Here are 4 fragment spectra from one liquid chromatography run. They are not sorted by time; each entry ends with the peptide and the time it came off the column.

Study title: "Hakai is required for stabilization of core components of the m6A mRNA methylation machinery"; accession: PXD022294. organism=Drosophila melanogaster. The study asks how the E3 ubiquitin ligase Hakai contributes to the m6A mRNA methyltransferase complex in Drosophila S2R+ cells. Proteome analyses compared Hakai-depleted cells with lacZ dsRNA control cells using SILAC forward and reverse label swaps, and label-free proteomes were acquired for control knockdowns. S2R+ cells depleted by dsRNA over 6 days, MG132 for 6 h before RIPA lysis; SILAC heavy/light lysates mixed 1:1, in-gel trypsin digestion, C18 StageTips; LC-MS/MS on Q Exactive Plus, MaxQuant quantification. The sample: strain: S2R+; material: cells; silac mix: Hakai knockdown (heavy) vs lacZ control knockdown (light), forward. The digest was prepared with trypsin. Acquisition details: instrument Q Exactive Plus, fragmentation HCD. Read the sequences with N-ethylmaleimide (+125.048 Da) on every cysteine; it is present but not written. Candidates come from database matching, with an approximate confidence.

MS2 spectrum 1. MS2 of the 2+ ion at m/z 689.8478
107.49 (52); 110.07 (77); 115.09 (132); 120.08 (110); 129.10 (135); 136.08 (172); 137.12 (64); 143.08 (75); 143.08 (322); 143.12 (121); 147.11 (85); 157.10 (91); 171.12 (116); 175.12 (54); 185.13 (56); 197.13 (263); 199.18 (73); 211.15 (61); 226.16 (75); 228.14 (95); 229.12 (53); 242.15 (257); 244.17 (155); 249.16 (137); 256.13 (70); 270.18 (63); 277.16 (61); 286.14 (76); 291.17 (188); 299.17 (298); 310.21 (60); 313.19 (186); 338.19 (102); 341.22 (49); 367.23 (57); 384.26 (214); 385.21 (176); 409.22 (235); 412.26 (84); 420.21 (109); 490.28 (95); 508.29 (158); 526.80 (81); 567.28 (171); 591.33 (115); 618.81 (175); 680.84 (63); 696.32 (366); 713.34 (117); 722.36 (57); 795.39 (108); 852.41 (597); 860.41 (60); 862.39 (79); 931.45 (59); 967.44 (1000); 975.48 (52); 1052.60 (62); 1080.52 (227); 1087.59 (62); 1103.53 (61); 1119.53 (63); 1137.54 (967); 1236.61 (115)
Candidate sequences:
1. AAVGLN(deam)GVEFEGSK - 0.99
What each peak is:
- a2+, 115.09
- imm. F, 120.08
- b2+, 143.08
- y1+, 147.11
- b3+, 242.15
- y3+, 291.17
- b4+, 299.17
- int(AVGL), 341.22
- a5+, 384.26
- int(VGLN(deam)), 385.21
- b5+, 412.26
- y4+, 420.21
- y5+, 567.28
- y12++, 618.81
- precursor-H2O++, 680.84
- y6+, 696.32
- y7+, 795.39
- y8+, 852.41
- y9+, 967.44
- y10+, 1080.52
- y11-H2O+, 1119.53
- y11+, 1137.54
- y12+, 1236.61
RT (min): 85.9

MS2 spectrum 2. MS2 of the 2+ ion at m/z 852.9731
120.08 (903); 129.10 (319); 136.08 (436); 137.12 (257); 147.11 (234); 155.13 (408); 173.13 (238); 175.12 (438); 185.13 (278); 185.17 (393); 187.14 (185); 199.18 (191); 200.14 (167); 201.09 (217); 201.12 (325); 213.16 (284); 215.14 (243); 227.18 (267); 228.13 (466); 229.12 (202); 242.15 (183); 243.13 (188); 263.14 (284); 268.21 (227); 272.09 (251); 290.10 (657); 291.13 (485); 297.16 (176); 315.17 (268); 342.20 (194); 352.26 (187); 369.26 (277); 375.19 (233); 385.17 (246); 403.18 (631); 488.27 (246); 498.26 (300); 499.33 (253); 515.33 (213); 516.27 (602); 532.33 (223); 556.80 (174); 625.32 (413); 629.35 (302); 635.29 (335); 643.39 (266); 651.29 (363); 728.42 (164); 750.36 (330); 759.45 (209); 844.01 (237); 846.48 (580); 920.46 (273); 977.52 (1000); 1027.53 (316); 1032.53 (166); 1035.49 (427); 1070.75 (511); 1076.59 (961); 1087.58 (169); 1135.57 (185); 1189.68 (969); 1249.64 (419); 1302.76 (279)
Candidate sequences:
1. SSDLLLVMSNLYTLK(+8) - 0.99
What each peak is:
- imm. Y, 136.08
- y1-H2O+, 137.12
- y1+, 155.13
- y2+, 268.21
- b3-H2O+, 272.09
- b3+, 290.10
- int(SNL-H2O), 297.16
- int(SNL), 315.17
- int(DLL), 342.20
- y3+, 369.26
- a4+, 375.19
- b4-H2O+, 385.17
- b4+, 403.18
- a5+, 488.27
- b5-H2O+, 498.26
- b5+, 516.27
- y4+, 532.33
- b6+, 629.35
- b7+, 728.42
- y6+, 759.45
- y7+, 846.48
- y8+, 977.52
- y9+, 1076.59
- y10+, 1189.68
- y11+, 1302.76
RT (min): 152.7

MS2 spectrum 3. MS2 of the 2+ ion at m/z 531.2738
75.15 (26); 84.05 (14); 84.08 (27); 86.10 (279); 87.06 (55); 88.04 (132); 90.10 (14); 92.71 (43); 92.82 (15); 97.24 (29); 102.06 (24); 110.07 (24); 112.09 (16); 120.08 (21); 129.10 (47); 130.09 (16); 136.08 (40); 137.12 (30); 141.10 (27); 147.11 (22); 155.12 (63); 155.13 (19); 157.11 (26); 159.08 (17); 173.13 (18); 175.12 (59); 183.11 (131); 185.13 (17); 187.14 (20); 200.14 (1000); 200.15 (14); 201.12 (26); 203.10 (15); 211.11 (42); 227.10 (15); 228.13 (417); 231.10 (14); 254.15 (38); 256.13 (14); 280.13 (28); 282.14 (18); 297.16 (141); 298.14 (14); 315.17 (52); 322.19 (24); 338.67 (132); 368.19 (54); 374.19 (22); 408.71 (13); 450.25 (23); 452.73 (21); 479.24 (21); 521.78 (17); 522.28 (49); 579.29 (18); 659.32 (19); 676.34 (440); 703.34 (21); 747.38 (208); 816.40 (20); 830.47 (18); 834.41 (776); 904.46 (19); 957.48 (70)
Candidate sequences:
1. NLSAPQ(deam)QFR - 0.90
2. NLSAPQQ(deam)FR - 0.10
The fragments leave the site open.
What each peak is, taking the likeliest candidate:
- imm. Q-NH3, 84.05
- imm. L/I, 86.10
- a1+, 87.06
- imm. R-NH3, 112.09
- imm. F, 120.08
- y1-H2O+, 157.11
- int(SA), 159.08
- int(LS-CO), 173.13
- y1+, 175.12
- int(LS-H2O), 183.11
- a2+, 200.14
- int(LS), 201.12
- b2-NH3+, 211.11
- int(PQ(deam)), 227.10
- b2+, 228.13
- int(SAP), 256.13
- b3-H2O+, 297.16
- b3-NH3+, 298.14
- b3+, 315.17
- y2+, 322.19
- y5++, 338.67
- b4-H2O+, 368.19
- y6++, 374.19
- y7-H2O++, 408.71
- y3+, 450.25
- y4+, 579.29
- y5-NH3+, 659.32
- y5+, 676.34
- y6+, 747.38
- y7-H2O+, 816.40
- y7+, 834.41
RT (min): 55.4

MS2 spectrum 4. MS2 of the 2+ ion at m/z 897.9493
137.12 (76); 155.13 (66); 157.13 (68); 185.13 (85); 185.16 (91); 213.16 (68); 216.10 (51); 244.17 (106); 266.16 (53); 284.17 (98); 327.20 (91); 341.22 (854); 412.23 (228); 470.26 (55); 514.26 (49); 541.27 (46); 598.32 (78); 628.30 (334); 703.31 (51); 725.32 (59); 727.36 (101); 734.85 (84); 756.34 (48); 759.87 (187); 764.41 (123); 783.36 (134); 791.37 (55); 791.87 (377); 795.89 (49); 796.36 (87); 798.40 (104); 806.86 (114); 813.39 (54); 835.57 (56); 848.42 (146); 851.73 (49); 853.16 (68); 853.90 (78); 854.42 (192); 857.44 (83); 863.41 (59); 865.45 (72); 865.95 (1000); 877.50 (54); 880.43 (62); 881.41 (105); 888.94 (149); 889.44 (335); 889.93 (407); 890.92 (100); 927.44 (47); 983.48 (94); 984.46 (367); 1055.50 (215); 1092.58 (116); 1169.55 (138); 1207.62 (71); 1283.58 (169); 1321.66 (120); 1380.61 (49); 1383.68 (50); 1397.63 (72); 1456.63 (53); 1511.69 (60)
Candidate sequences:
1. VLNM(ox)NDNTLK(+8)SEGAEK(+8) - 0.99
What each peak is:
- y1-H2O+, 137.12
- y1+, 155.13
- a2+, 185.16
- b2+, 213.16
- y2-H2O+, 266.16
- y2+, 284.17
- b3+, 327.20
- y4+, 412.23
- y5+, 541.27
- y6+, 628.30
- b6+, 703.31
- y13++, 734.85
- y14-CH4SO++, 759.87
- y7+, 764.41
- y14-NH3++, 783.36
- y14++, 791.87
- y15++, 848.42
- precursor-CH4SO++, 865.95
- y8+, 877.50
- precursor-H2O++, 888.94
- precursor-NH3++, 889.44
- precursor-NH3++ iso1, 889.93
- y10+, 1092.58
- y11+, 1207.62
- y12+, 1321.66
- b12+, 1383.68
RT (min): 32.6